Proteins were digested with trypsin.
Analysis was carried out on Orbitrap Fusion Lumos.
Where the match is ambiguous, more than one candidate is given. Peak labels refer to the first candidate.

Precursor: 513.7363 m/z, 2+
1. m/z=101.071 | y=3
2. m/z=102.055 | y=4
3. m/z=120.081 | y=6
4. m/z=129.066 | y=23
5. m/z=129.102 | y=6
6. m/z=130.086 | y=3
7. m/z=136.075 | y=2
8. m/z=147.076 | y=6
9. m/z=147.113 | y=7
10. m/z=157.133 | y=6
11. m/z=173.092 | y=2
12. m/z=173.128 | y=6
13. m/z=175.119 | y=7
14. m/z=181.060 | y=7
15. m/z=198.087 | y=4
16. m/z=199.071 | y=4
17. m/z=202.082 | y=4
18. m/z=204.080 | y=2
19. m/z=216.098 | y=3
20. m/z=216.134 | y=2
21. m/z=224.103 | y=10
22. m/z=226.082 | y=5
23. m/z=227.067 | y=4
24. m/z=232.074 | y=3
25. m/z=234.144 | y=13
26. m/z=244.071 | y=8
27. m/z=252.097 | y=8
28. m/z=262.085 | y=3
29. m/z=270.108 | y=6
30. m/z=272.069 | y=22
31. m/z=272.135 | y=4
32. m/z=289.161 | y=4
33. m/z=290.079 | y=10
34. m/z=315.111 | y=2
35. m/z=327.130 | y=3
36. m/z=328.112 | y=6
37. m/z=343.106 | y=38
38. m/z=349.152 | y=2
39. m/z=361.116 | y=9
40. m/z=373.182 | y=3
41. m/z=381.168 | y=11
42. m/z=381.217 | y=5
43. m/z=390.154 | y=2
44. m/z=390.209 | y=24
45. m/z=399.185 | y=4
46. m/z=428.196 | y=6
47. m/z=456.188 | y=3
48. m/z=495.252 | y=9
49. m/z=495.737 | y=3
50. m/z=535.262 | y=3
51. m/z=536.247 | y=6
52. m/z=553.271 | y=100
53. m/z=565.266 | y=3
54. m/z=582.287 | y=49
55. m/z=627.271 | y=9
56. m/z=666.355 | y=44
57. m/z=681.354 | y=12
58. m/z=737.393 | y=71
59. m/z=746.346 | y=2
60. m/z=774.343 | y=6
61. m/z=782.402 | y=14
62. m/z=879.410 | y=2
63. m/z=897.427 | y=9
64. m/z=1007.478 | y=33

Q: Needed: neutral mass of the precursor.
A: In daltons, 1025.458, from (m/z − 1.00728) × 2.

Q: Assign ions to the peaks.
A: y1 +R = 175.119; y2 +N = 289.161; y3 +T = 390.209; y4 +Y = 553.271; y5 +I = 666.355; y6 +A = 737.393; y7 +C[Carbamidomethyl] = 897.427; b2 +EC[Carbamidomethyl] = 290.079; b3 +A = 361.116; y2-NH3 = 272.135; y3-NH3 = 373.182; y4-H2O = 535.262; y4-NH3 = 536.247; y7-H2O = 879.410; b2-H2O = 272.069; b3-H2O = 343.106; b4-H2O = 456.188; a1 = 102.055; a2 = 262.085; internal-TN-H2O = 198.087; internal-C[Carbamidomethyl]A-CO = 204.080; internal-TN = 216.098; internal-C[Carbamidomethyl]A = 232.074; imm(Y) = 136.075

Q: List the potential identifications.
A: EC[Carbamidomethyl]AIYTNR
Posterior probability: 0.99